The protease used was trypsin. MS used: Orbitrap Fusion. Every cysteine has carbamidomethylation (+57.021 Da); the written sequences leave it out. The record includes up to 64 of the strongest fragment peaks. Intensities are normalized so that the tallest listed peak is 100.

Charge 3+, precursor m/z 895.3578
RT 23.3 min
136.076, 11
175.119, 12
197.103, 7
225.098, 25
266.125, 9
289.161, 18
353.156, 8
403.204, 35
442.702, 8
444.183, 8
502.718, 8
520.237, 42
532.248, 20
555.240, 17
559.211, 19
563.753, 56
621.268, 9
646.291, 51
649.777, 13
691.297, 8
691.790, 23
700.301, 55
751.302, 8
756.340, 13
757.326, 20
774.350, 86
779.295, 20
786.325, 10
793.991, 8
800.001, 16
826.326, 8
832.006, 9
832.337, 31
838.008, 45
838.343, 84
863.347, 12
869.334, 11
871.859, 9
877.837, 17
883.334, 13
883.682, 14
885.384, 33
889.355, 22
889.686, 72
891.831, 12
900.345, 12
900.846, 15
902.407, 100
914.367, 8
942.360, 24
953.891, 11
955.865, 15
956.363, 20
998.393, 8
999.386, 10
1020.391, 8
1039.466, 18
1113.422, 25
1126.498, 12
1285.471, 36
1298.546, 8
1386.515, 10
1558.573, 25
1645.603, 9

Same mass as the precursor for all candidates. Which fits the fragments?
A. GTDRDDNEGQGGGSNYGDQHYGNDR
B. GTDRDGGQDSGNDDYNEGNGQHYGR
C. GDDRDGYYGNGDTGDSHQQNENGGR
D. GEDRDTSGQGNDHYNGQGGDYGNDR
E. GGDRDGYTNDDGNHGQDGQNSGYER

C
The counts of b and y ions that match are 2 for A, 1 for B, 29 for C, 1 for D and 1 for E.

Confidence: very high
Assigned peaks: y1 = 175.12; y3 = 289.16; y4 = 403.20; y5 = 532.25; y6 = 646.29; y7 = 774.35; y8 = 902.41; y9 = 1039.47; y9 2+ = 520.24; y10 = 1126.50; y10 2+ = 563.75; y11 2+ = 621.27; y12 = 1298.55; y12 2+ = 649.78; y13 2+ = 700.30; y15 2+ = 786.33; y17 2+ = 871.86; y23 3+ = 838.01; b4 = 444.18; b5 = 559.21; b7 = 779.30; b8 = 942.36; b9 = 999.39; b10 = 1113.42; b12 = 1285.47; b13 = 1386.52; b15 = 1558.57; b16 = 1645.60; b17 2+ = 891.83; b18 2+ = 955.87; y7-H2O = 756.34; y7-NH3 = 757.33; y8-NH3 = 885.38; y8-H2O 2+ = 442.70; y10-NH3 2+ = 555.24; y13-H2O 2+ = 691.30; y13-NH3 2+ = 691.79; y17-NH3 2+ = 863.35; a7 = 751.30; a8 = 914.37; prec-H2O 3+ = 889.36; prec-NH3 3+ = 889.69; int. SH-CO = 197.10; int. SH = 225.10; int. HQ = 266.13; int. SHQ = 353.16; Imm-Y = 136.08; y23 3+ iso1 = 838.34; b18 2+ iso1 = 956.36